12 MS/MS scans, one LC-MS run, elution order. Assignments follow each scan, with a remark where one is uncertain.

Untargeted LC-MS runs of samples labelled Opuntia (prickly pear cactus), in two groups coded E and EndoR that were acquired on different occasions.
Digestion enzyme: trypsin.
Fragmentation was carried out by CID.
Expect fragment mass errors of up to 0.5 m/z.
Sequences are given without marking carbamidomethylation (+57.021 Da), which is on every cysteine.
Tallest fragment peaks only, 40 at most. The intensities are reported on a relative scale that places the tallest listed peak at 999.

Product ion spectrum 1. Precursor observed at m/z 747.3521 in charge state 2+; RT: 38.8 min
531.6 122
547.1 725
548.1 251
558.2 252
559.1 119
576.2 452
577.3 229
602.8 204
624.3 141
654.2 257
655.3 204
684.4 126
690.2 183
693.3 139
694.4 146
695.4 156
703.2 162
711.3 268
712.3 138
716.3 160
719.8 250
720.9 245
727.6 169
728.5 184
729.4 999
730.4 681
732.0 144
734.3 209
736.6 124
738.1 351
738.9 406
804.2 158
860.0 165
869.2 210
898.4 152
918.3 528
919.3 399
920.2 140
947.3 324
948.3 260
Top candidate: RFQDWANPGSMGK, 90%
Mods: none | Bond coverage: 4 of 12 | Stretches of unproven order: R1-Q3, W5-A6, P8-K13
Identified fragments: 531.6: y10++; 547.1: b4; 548.1: b4 13C; 576.2: y6; 577.3: y6 13C; 690.2: y7; 716.3: b5-NH3; 738.1: parent-H2O++; 804.2: b6; 918.3: b7; 919.3: b7 13C; 947.3: y9

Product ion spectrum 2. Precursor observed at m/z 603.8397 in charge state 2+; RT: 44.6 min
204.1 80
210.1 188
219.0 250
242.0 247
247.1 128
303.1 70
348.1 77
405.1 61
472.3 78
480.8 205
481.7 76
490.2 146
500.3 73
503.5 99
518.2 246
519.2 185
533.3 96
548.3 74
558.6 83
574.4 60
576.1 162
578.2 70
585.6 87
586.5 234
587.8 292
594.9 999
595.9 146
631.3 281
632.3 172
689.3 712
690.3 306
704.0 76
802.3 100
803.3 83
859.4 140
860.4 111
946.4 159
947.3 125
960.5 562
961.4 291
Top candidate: FVTGIGVETVGK, 99%
Mods: none | Bond coverage: 8 of 11 | Stretches of unproven order: F1-V2, E8-T9, G11-K12
Identified fragments: 204.1: y2; 219.0: a2; 247.1: b2; 303.1: y3; 348.1: b3; 405.1: b4; 480.8: y10++; 490.2: a5; 500.3: b5-H2O; 518.2: b5; 533.3: y5; 594.9: parent-H2O++; 632.3: y6; 689.3: y7; 690.3: y7 13C; 802.3: y8; 859.4: y9; 960.5: y10; 961.4: y10 13C

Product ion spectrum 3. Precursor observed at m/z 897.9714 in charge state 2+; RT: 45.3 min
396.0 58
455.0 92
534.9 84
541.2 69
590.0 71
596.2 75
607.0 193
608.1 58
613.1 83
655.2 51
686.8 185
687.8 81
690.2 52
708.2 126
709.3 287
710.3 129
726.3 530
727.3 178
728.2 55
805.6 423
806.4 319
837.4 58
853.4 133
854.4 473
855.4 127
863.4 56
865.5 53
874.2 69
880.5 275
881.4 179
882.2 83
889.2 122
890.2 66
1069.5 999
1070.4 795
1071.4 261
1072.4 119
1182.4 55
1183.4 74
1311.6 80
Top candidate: ANPTTGAIPQNELNNLK, 60%
Identified fragments: 596.2: b7-NH3; 613.1: b7; 708.2: b8-H2O; 709.3: b8-NH3; 710.3: b8-NH3 13C; 726.3: b8; 727.3: b8 13C; 805.6: y15++; 853.4: y16-H2O++; 889.2: parent-H2O++; 1069.5: y9; 1070.4: y9 13C; 1182.4: y10

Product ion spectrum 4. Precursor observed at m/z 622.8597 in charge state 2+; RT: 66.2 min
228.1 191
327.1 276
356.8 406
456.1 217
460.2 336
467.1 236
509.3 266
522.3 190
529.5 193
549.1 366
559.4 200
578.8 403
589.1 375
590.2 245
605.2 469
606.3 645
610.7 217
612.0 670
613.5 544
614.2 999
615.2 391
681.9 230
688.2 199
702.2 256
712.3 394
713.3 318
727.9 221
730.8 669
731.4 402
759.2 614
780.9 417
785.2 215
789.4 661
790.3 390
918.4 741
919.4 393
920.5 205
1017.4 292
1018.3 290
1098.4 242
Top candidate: AGVVESLETLVK, 99%
Mods: none | Bond coverage: 6 of 11 | Stretches of unproven order: A1-V3, L7-E8, T9-V11
Identified fragments: 228.1: b3; 327.1: b4; 456.1: b5; 460.2: y4; 509.3: y9++; 613.5: parent-H2O++; 702.2: y6; 785.2: b8; 789.4: y7; 790.3: y7 13C; 918.4: y8; 919.4: y8 13C; 1017.4: y9; 1098.4: b11

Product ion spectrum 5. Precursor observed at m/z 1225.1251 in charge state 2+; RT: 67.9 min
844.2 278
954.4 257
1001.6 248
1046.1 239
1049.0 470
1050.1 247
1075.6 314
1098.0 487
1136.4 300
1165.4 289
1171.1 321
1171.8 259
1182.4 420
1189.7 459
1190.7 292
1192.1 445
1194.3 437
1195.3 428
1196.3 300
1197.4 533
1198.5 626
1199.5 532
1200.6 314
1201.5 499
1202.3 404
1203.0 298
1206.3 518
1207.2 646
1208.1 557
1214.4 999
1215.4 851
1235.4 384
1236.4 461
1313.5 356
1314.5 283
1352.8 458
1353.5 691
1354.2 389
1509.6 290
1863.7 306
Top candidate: SSGLLKEEYEVPASWWVVQNK, 90%
Mods: none | Bond coverage: 5 of 20 | Stretches of unproven order: S1-K6, Y9-E10, P12-A13, S14-K21
Identified fragments: 844.2: b8; 1046.1: y8; 1136.4: b10; 1214.4: y10; 1215.4: y10 13C; 1235.4: b11; 1313.5: y11; 1863.7: y15

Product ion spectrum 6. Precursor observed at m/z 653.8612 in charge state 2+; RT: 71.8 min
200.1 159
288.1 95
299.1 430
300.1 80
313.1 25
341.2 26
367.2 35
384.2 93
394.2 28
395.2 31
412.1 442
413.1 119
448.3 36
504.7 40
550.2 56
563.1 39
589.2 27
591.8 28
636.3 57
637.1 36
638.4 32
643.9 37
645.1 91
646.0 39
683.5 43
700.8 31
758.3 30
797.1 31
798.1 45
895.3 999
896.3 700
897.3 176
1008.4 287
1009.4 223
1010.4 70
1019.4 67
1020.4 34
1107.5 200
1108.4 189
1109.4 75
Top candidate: AQVLPTFFDIR, 99%
Mods: none | Bond coverage: 5 of 10 | Stretches of unproven order: A1-Q2, P5-F7, F8-D9, I10-R11
Identified fragments: 200.1: b2; 288.1: y2; 299.1: b3; 384.2: a4; 394.2: b4-H2O; 395.2: b4-NH3; 412.1: b4; 413.1: b4 13C; 448.3: y7++; 504.7: y8++; 550.2: y4; 895.3: y7; 896.3: y7 13C; 1008.4: y8; 1009.4: y8 13C; 1019.4: b9; 1020.4: b9 13C; 1107.5: y9

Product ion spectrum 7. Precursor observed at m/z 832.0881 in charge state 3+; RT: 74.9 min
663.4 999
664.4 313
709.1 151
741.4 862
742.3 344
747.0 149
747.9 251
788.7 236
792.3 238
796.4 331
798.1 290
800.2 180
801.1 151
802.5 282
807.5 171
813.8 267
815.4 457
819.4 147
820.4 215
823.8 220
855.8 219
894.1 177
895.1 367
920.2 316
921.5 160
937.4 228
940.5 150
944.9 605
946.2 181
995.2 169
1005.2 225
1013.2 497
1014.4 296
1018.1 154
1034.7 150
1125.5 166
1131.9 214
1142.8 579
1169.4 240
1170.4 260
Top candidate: SINIEVEDIGVGPYYSIGEQVGR, 60%
Identified fragments: 663.4: y12++; 741.4: y14++; 798.1: y15++; 855.8: y16++; 920.2: y17++; 944.9: b18-H2O++; 1169.4: b11

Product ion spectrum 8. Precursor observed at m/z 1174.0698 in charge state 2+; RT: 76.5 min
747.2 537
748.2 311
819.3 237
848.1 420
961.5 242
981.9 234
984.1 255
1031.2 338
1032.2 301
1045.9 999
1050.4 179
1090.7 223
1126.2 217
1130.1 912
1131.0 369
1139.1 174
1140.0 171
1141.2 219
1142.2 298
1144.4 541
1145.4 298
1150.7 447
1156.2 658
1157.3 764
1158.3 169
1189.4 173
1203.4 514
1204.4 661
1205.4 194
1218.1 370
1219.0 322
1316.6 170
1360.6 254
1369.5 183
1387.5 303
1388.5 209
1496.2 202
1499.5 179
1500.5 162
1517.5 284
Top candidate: VLAMESEAEALNQLTGDELEGK, 90%
Mods: none | Bond coverage: 6 of 21 | Stretches of unproven order: V1-E9, N12-Q13, G16-K22
Identified fragments: 747.2: y7; 748.2: y7 13C; 848.1: y8; 961.5: y9; 1031.2: b10; 1144.4: b11; 1145.4: b11 13C; 1203.4: y11; 1316.6: y12; 1369.5: b13-NH3 or y13-H2O; 1387.5: y13; 1388.5: y13 13C; 1499.5: b14; 1500.5: b14 13C

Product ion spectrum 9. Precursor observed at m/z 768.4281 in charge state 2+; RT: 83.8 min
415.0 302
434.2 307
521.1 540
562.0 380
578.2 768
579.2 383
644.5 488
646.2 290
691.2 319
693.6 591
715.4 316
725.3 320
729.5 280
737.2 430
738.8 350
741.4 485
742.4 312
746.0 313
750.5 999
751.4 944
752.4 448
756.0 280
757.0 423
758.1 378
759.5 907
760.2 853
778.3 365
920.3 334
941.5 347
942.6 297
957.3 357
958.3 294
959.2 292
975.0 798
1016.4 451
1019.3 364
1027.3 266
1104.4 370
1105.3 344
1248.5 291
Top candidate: EFLAALLSLGSSATR, 90%
Mods: none | Bond coverage: 5 of 14 | Stretches of unproven order: E1-L7, S12-R15
Identified fragments: 434.2: y4; 521.1: y5; 578.2: y6; 579.2: y6 13C; 691.2: y7; 759.5: parent-H2O++; 778.3: y8

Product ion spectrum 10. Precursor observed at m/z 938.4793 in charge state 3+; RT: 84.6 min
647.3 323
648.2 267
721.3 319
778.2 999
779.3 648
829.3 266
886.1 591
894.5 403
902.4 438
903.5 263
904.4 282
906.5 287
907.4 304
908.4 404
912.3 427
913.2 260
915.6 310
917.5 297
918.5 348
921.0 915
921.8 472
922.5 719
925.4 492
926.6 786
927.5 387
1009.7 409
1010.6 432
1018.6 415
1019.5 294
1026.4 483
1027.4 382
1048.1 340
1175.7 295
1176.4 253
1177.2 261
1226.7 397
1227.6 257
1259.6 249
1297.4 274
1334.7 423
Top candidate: KLGDSDLLISEITLGTMTFGEQTSEK, 90%
Mods: none | Bond coverage: 6 of 25 | Stretches of unproven order: K1-T16, E21-Q22, T23-K26
Identified fragments: 721.3: y6; 778.2: y7; 779.3: y7 13C; 829.3: b16++; 894.5: b17++; 925.4: y8; 1018.6: b19++; 1026.4: y9; 1027.4: y9 13C; 1175.7: b22++; 1297.4: y12-H2O

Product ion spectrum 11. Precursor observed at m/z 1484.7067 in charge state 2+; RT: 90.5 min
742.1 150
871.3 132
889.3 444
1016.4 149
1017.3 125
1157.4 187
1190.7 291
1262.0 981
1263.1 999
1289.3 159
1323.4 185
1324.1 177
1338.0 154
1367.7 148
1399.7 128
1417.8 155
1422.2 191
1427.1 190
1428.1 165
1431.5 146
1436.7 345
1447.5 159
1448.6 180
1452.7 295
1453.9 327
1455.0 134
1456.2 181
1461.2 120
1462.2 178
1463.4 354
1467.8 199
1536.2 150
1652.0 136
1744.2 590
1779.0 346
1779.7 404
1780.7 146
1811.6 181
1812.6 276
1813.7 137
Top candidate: TASGEPGAAFPGNPFDFSAMSGLLSDPSIK, 60%
Identified fragments: 742.1: b9; 871.3: b10-H2O; 889.3: b10; 1016.4: y10; 1157.4: b13; 1262.0: y25++; 1452.7: y14; 1453.9: y14 13C; 1811.6: y17

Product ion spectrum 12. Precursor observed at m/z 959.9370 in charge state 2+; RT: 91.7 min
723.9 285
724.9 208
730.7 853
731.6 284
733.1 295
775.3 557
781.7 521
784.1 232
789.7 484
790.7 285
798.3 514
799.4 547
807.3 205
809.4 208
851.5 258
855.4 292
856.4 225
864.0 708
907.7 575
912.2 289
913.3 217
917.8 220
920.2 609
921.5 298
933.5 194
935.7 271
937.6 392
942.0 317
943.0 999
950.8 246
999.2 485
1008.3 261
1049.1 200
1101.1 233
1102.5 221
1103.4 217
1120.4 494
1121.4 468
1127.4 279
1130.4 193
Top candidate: FFANQALQSIENTMMSS, 65%; FFANQALQSIDNVM[+15.9949]MSS, 25%
Identified fragments (first sequence): 775.3: b7-NH3; 799.4: y7; 912.2: y8; 913.3: y8 13C; 920.2: b8; 950.8: parent-H2O++; 999.2: y9; 1102.5: b10-H2O; 1120.4: b10; 1127.4: y10